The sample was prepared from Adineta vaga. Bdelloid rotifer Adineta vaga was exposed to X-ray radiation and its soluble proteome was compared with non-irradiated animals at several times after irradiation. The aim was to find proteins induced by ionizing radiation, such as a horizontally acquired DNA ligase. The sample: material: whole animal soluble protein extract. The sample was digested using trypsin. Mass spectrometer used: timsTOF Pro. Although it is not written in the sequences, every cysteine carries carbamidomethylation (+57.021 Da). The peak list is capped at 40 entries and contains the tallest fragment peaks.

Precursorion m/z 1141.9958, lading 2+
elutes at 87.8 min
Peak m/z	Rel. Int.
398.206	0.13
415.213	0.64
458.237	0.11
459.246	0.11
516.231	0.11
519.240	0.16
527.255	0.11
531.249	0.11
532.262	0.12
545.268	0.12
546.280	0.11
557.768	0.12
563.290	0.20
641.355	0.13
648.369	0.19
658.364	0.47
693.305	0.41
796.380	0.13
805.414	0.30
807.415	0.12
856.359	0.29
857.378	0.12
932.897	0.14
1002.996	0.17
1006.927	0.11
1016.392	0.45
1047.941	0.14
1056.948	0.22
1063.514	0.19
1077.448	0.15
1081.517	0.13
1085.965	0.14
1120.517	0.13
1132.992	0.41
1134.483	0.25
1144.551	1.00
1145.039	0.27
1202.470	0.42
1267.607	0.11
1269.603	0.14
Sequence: LGTFGSIEEFWCYYDHMK
Certainty: 99%
Calculated mass: 2281.9813 Da; Precursor error: -1.8 ppm; Cleavages seen: 9 of 17; Observed mass: 2281.977 Da; Order taken from the database: L1-G2, T3-F4, G5-S6, I7-E8, E9-F10, Y14-D15, H16-K18
Fragment ions: 415.213 [y3], 658.364 [b7-H2O], 1016.392 [y7], 1202.470 [y8], 693.305 [y5], 1132.992 [p-H2O++], 805.414 [b8], 856.359 [y6], 1056.948 [y16++], 563.290 [b6], 1063.514 [b10-H2O], 1047.941 [y16-H2O++], 932.897 [y14++], 1081.517 [b10], 545.268 [b6-H2O], 458.237 [b5-H2O], 1267.607 [b11]